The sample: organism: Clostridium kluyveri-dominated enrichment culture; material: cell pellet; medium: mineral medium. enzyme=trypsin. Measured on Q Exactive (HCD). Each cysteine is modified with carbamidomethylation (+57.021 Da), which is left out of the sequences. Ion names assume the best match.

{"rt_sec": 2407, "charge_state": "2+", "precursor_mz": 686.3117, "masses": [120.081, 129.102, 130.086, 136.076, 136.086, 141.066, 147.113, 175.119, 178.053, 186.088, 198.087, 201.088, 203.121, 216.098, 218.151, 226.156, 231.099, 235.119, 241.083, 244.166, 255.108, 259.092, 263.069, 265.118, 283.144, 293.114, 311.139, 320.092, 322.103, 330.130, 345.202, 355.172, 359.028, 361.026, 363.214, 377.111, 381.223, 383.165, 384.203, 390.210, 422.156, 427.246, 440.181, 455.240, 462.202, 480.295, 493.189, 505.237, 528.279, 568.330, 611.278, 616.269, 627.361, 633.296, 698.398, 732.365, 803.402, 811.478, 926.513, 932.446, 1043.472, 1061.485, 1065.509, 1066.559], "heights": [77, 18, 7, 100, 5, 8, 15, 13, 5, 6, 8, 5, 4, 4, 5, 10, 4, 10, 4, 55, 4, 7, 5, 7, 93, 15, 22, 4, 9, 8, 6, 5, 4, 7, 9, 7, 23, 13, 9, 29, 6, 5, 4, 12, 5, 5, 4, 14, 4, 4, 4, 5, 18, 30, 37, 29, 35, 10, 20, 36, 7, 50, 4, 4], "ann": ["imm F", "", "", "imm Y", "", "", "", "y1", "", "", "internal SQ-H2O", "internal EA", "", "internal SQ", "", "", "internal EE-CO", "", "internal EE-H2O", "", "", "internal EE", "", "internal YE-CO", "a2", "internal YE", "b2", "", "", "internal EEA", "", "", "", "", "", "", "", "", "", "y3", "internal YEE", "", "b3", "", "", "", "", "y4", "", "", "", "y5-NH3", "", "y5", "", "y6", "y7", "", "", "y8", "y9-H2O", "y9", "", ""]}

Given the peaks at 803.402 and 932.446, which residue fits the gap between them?
Gap of 129.044 observed, consistent with residue mass 129.043 for glutamate (E).

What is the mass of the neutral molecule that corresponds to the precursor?
The m/z less the proton mass (1.00728), all multiplied by 2, is 1370.609 Da.

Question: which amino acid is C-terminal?
R, arginine.

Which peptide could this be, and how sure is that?
FYEEAVQDSQR
Est. probability: 0.99
Other possibilities: none

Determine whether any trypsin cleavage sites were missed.
Zero.